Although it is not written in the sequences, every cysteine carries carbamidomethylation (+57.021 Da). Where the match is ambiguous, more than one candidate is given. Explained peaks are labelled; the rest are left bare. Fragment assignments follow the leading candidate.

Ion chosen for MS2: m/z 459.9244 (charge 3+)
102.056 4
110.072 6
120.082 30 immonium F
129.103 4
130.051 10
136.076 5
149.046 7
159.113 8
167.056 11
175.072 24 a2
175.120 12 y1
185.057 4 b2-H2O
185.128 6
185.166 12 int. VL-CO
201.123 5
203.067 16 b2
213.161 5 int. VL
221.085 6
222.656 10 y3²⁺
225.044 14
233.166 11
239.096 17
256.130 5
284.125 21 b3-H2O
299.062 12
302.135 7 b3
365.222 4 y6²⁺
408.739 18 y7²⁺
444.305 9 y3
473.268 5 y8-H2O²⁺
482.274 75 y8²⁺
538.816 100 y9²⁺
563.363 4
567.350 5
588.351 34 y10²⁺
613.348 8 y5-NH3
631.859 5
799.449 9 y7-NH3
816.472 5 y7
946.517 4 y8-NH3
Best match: DSVLFSVADRLR
Assignment confidence: confident
Modifications: none
Formula: C60H100N18O19
Calculated monoisotopic mass: 1376.7412 Da
Precursor error: +7.4 ppm
Cleavages seen: 7 of 11
Protein match: Microtubule-actin cross-linking factor 1, isoforms 1/2/3/4/5 (MACF1, Q9UPN3)
Organism: Homo sapiens
Neutral mass: 1376.751 Da
Residues whose order the peaks leave open: D1-S2, V7-D9, R10-L11

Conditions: Source species: Homo sapiens. Sample details: extract: whole proteome; method: triplex SILAC (light/medium/heavy), basic reversed-phase fractionation, Q Exactive; silac mix: light DMSO, medium lenalidomide 1 uM, heavy lenalidomide 10 uM; fraction: 14. Digestion protease: trypsin. Precursors were fragmented using HCD.